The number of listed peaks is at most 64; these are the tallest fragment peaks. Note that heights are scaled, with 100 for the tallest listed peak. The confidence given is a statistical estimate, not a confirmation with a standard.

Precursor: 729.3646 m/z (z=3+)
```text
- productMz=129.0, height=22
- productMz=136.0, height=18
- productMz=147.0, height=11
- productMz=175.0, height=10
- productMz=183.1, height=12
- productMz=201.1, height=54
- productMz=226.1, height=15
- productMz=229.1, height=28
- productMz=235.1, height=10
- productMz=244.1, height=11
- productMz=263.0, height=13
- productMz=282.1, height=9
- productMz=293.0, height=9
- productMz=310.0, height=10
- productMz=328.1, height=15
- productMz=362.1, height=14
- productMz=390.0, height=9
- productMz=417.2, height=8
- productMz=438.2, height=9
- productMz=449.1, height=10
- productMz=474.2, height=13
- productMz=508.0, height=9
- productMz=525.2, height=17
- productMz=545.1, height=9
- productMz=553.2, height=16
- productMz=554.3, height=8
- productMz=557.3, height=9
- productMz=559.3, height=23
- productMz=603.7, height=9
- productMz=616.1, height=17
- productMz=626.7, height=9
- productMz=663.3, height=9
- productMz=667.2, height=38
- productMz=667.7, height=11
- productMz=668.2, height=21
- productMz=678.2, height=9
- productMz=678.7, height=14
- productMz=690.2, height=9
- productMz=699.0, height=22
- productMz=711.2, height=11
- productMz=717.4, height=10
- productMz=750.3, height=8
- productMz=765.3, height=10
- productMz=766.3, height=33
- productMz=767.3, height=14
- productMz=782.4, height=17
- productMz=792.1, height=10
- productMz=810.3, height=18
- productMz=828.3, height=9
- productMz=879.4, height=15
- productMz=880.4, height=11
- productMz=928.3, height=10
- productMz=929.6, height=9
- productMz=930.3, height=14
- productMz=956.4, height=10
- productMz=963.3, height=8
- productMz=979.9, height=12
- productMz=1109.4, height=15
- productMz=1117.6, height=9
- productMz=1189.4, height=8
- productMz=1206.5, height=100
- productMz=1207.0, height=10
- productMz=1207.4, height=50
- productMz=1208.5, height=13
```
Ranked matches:
- EVVFDFDKPTEIVNYSQR - very strong, 99%
Modified residues: none
Intensity explained: 44%
Bond coverage: 11 of 17
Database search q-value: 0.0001
Protein match: DUF262 domain-containing protein (Tery_0598, Q118N2)
Position in protein: 489-506
Taxon: Trichodesmium erythraeum
Fragment ions: 136.0 -> imm(Y) | 175.0 -> y(1) | 201.1 -> a(2) | 229.1 -> b(2) | 310.0 -> b(3)-H2O | 328.1 -> b(3) | 390.0 -> y(3) | 553.2 -> y(4) | 603.7 -> y(10)++ | 667.2 -> y(5) | 667.7 -> y(11)++ | 766.3 -> y(6) | 767.3 -> y(6) M+1 | 879.4 -> y(7) | 880.4 -> y(7) M+1 | 930.3 -> y(15)++ | 963.3 -> b(8)-NH3 | 979.9 -> y(16)++ | 1109.4 -> y(9) | 1206.5 -> y(10)

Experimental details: Sample from Trichodesmium erythraeum IMS101. Sample details: strain: IMS101. The proteins had been digested by trypsin. Instrument for these spectra: Orbitrap Fusion. Fragment masses are of low resolution, good to about 0.5 m/z.